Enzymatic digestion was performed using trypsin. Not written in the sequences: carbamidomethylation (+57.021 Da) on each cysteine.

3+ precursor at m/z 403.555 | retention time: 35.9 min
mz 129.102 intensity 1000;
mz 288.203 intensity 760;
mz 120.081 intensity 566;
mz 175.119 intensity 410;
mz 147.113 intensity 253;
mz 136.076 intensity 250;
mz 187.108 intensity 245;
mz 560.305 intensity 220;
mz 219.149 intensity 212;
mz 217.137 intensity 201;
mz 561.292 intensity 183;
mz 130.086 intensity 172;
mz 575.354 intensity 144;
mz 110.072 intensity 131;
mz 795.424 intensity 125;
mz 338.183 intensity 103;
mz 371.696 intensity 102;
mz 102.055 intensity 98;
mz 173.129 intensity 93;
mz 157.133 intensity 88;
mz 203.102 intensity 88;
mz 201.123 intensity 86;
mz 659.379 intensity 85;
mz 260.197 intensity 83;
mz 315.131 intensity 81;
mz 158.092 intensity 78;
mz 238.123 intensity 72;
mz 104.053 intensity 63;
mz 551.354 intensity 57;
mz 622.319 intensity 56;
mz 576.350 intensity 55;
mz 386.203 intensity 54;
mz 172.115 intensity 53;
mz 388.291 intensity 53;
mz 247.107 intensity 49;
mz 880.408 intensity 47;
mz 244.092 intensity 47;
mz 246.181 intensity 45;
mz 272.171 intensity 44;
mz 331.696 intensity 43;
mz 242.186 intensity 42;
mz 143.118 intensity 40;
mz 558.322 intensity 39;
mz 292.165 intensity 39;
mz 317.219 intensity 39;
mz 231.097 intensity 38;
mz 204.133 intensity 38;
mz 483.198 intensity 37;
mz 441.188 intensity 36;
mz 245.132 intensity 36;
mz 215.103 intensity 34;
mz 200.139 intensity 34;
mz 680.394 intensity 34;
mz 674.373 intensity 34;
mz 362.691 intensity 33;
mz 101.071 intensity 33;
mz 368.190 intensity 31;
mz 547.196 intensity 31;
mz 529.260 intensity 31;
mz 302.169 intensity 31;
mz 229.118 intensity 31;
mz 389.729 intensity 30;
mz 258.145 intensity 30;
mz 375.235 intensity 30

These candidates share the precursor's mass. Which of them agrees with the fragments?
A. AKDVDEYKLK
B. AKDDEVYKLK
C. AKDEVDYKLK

Best fit: A
Matches (b and y ions) = 8 for A, 5 for B and 5 for C.

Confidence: 0.99
What each peak is:
- E immonium, 102.055
- y1-H2O, 129.102
- y1-NH3, 130.086
- Y immonium, 136.076
- y1, 147.113
- b2, 200.139
- y2-H2O, 242.186
- y2, 260.197
- y5-H2O 2+, 331.696
- y3, 388.291
- b5, 529.260
- y4, 551.354
- y9-H2O 2+, 560.305
- y5, 680.394
- y6, 795.424